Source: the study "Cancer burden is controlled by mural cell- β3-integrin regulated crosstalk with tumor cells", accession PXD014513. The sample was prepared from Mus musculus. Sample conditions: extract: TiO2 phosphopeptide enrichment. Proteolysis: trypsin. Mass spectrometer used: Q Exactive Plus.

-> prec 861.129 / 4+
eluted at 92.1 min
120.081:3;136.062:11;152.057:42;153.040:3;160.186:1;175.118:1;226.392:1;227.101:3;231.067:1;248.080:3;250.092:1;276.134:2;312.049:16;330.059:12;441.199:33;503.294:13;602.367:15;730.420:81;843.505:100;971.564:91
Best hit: KAS(ph)DDGGDS(ph)PEHDADIPEVDLFQLQVNTLR
Estimated probability: 60%
Alternatives: none of these - 40%
Neutral mass: 3440.487 Da
Fragment annotation: 120.081 = imm. F; 175.118 = y1; 227.101 = int PE; 276.134 = int FQ; 441.199 = int PEVD; 503.294 = y4; 602.367 = y5; 730.420 = y6; 843.505 = y7; 971.564 = y8